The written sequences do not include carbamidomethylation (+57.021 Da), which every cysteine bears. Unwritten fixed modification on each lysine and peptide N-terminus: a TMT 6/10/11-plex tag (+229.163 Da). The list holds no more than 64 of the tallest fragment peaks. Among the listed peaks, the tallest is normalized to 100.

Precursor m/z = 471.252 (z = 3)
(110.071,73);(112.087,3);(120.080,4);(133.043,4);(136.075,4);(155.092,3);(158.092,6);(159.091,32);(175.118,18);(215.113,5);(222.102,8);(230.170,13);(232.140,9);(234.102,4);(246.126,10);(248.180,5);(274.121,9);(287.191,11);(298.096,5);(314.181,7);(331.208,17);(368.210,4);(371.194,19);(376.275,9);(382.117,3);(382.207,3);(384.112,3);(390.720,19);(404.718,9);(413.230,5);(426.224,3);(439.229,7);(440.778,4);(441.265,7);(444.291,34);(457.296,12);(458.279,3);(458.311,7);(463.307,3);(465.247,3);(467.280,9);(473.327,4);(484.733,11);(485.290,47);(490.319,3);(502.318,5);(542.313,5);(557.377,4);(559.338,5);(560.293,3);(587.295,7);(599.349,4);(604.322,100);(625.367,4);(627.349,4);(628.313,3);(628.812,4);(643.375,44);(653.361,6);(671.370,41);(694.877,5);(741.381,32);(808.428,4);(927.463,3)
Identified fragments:
604.322 → y5
110.071 → Imm-H
485.290 → b3
643.375 → a4
671.370 → b4
444.291 → y4
741.381 → y6
159.091 → Imm-W
371.194 → y6++
175.118 → y1
331.208 → y3
230.170 → whole tag
457.296 → a3
287.191 → b1
484.733 → b6++
246.126 → internal CI-CO
274.121 → internal CI
404.718 → b5++
232.140 → y2
467.280 → b3-H2O
587.295 → y5-NH3
314.181 → y3-NH3
653.361 → b4-H2O
158.092 → y1-NH3
215.113 → y2-NH3
298.096 → internal HC
808.428 → b5
133.043 → Imm-C(cam)
927.463 → y7
112.087 → Imm-R-NH3
465.247 → parent-H2O+++
Best hit: GPTWHCIVGR
Confidence in the match: 99%
Modifications: only the fixed ones
Calculated monoisotopic mass: 1410.7393 Da
Source protein: Dynein light chain (CTHT_0058240, G0SCS3)
Order not shown by the fragments: P2-T3

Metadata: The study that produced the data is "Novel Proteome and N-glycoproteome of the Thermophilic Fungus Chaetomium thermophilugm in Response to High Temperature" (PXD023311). Taxonomy: Thermochaetoides thermophila. Sample conditions: strain: CGMCC 3.17990; material: mycelium; medium: CCM medium; time: 3 days growth; temperature: 30, 50 and 55 °C mixed in one TMT set; fraction: 11. The digesting enzyme was trypsin. Instrument: Q Exactive Plus (fragmentation by HCD).